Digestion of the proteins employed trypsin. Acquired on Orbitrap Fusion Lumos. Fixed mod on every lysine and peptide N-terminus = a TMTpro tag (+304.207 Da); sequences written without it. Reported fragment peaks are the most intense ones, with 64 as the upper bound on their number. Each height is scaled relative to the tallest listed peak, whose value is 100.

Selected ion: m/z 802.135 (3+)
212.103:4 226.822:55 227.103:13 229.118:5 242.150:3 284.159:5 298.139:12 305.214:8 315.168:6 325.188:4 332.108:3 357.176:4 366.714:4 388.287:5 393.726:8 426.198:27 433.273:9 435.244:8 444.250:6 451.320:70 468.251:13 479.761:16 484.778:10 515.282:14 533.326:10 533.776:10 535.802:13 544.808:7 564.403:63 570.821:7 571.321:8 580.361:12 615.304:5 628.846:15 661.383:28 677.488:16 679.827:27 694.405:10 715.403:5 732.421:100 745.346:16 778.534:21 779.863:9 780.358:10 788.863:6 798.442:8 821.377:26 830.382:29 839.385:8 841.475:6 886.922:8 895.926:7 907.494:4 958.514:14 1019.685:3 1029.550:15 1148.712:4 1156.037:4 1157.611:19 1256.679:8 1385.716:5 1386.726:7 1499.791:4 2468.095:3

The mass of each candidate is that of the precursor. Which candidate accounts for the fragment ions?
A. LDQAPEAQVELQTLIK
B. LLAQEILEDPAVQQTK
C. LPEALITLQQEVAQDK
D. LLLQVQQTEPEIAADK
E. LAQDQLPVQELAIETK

A, sequence LDQAPEAQVELQTLIK. Ion types: b and y; matched: 14 for A, 1 for B, 2 for C, 1 for D and 3 for E.

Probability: 0.99
Ion assignments:
- int(PE), 227.10
- int(VE), 229.12
- int(LQ), 242.15
- int(APE), 298.14
- cleaved tag, 305.21
- int(QVE), 357.18
- int(QAPE), 426.20
- y1, 451.32
- b2, 533.33
- y2, 564.40
- b3, 661.38
- y3, 677.49
- b4, 732.42
- y4, 778.53
- b6, 958.51
- y6, 1019.69
- b7, 1029.55
- y7, 1148.71
- b8, 1157.61
- b9, 1256.68
- b10, 1385.72
- b10 M+1, 1386.73